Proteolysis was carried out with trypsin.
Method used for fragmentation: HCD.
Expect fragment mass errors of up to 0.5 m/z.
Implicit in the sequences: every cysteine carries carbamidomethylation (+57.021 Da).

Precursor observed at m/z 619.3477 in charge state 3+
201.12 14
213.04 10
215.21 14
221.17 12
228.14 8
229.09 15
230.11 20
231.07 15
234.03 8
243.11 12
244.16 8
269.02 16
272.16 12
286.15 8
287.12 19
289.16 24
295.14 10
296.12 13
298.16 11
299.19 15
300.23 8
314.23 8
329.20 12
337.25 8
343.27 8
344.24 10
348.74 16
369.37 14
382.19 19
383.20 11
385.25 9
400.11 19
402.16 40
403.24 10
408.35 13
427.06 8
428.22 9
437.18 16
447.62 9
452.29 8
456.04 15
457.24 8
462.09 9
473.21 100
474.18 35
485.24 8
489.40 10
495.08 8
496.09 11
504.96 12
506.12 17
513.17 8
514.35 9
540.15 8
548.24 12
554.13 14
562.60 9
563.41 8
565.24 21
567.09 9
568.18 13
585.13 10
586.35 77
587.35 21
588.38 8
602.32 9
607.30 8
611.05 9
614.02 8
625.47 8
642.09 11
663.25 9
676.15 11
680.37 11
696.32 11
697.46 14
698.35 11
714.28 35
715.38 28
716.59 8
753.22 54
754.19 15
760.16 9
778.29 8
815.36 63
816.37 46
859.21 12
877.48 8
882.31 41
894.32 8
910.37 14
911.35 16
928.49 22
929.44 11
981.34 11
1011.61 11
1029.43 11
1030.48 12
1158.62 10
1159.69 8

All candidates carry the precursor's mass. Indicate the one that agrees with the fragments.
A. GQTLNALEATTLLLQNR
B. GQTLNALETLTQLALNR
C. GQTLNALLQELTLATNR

Pick B, GQTLNALETLTQLALNR.

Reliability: secure
Assignments: {"b3-H2O": 269.02, "b3": 287.12, "y2": 289.16, "b4-H2O": 382.19, "b4": 400.11, "y3": 402.16, "y3 isotope": 403.24, "y7++": 408.35, "y4": 473.21, "y4 isotope": 474.18, "b6-NH3": 568.18, "y5": 586.35, "y5 isotope": 587.35, "y6-H2O": 696.32, "y6": 714.28, "y7": 815.36, "y8 or b9": 928.49, "y10": 1158.62, "y10 isotope": 1159.69}